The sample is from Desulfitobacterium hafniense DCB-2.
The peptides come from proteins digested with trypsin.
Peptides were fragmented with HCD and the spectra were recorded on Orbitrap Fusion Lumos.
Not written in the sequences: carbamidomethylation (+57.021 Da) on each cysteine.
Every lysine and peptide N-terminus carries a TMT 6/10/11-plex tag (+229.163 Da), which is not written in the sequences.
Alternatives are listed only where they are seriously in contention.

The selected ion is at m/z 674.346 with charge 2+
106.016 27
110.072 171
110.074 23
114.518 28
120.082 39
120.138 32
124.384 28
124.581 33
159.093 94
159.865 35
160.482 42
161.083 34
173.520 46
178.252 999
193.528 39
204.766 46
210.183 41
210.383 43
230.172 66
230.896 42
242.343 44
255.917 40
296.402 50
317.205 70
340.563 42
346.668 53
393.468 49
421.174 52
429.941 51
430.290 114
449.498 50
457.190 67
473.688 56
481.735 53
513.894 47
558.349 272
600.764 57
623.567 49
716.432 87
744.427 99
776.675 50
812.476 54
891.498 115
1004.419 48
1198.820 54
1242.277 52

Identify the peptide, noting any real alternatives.
SIQWFP(ox)GHM (90%) or SIQWFPGH(ox)M (5%)
Positional isomers that this scan does not fully resolve.

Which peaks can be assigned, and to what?
mz,ion
110.072,immonium H
120.082,immonium F
159.093,immonium W
230.172,whole tag
317.205,b1+
430.290,b2+
457.190,y4+
558.349,b3+
716.432,a4+
744.427,b4+
891.498,b5+

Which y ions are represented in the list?
y4.

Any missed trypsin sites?
Missed sites: 0.